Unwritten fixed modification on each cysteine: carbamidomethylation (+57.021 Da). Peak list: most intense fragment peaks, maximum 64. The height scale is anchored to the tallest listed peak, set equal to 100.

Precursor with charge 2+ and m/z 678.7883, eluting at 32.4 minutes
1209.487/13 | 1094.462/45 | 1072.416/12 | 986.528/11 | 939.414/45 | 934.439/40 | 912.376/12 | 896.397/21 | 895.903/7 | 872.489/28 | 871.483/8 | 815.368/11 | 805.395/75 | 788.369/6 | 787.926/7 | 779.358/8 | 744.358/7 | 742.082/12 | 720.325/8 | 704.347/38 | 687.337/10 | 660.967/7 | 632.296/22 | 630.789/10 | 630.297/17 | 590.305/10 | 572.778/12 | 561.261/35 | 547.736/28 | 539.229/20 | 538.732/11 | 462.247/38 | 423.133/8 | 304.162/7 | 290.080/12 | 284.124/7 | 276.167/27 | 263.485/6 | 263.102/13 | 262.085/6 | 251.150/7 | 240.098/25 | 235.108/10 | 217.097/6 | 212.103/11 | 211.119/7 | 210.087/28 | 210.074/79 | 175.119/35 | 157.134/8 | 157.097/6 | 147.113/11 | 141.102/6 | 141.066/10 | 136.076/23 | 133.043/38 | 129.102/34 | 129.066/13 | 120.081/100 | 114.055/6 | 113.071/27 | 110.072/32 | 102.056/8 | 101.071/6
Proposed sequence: FDCETNQWTR (0.99)
Mods: only the fixed ones; Formula: C57H81N17O20S; Explained intensity: 47%; Bond coverage: 9 of 9; Protein: Kelch-like protein 25 (KLHL25, Q9H0H3); Protein positions: 511-520; Taxon: Homo sapiens; Measured neutral mass: 1355.562 Da; Residues the ladder does not order: none
Peak assignments:
| m/z | ion |
|---|---|
| 120.081 | immonium F |
| 805.395 | y6 |
| 1094.462 | y8 |
| 934.439 | y7 |
| 704.347 | y5 |
| 133.043 | immonium C(cam) |
| 462.247 | y3 |
| 175.119 | y1 |
| 547.736 | y8++ |
| 276.167 | y2 |
| 539.229 | y8-NH3++ |
| 1209.487 | y9 |
| 263.102 | b2 |
| 290.080 | int(CE) |
| 538.732 | y8-H2O++ |
| 235.108 | a2 |
| 590.305 | y4 |
| 423.133 | b3 |
| 102.056 | immonium E |
| 262.085 | int(CE-CO) |
| 788.369 | y6-NH3 |
| 101.071 | immonium Q |

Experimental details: The sample derives from Homo sapiens. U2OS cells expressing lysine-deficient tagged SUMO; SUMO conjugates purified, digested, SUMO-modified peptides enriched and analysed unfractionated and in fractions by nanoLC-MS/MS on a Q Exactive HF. Recorded for this sample: strain: U2OS; material: cells; method: Q Exactive HF; fraction: F2. The enzyme used for digestion was trypsin. Fragmentation was done with HCD.